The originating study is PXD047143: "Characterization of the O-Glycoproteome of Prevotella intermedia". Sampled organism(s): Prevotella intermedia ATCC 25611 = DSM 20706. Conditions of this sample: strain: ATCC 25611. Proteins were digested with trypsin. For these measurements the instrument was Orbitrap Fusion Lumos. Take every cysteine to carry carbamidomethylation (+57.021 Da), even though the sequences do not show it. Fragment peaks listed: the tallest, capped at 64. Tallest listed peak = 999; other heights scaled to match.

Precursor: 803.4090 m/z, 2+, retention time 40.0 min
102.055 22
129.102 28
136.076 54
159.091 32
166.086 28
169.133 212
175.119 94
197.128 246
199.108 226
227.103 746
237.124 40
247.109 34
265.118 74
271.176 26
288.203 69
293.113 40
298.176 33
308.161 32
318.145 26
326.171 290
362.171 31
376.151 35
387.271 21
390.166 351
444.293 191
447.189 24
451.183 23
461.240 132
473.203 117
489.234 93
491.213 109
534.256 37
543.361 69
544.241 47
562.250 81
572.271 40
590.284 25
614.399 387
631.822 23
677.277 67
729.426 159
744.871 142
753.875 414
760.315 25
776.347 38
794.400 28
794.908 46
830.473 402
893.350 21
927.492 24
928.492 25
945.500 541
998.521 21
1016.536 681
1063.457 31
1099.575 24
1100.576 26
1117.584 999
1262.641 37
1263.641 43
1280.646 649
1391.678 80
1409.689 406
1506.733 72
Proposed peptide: VPEYTADTDAVGVLR (very high)
Monoisotopic mass: 1604.8046 Da; Backbone bonds with an ion: 14 of 14; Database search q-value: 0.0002; Observed mass: 1604.803 Da; Termini: one end was not made by the enzyme; Order not shown by the fragments: none
Identified fragments: immonium E (102.06), immonium Y (136.08), a2 (169.13), y1 (175.12), b2 (197.13), int(PE-CO) (199.11), int(PE) (227.10), int(YT-CO) (237.12), int(YT-H2O) (247.11), int(YT) (265.12), y2-NH3 (271.18), y2 (288.20), int(EY) (293.11), a3 (298.18), b3-H2O (308.16), b3 (326.17), y3 (387.27), int(PEY) (390.17), y4 (444.29), int(YTAD) (451.18), a4 (461.24), b4 (489.23), int(PEYT) (491.21), y5 (543.36), int(PEYTA) (562.25), b5-H2O (572.27), b5 (590.28), y6 (614.40), y12-H2O++ (631.82), int(PEYTAD) (677.28), y7 (729.43), y14-H2O++ (744.87), y14++ (753.88), b7 (776.35), precursor-H2O++ (794.40), precursor-H2O++ iso1 (794.91), y8 (830.47), y9-H2O (927.49), y9-H2O iso1 (928.49), y9 (945.50), y10-H2O (998.52), y10 (1016.54), b10 (1063.46), y11-H2O (1099.58), y11-H2O iso1 (1100.58), y11 (1117.58), y12-H2O (1262.64), y12-H2O iso1 (1263.64), y12 (1280.65), y13-H2O (1391.68), y13 (1409.69), y14 (1506.73)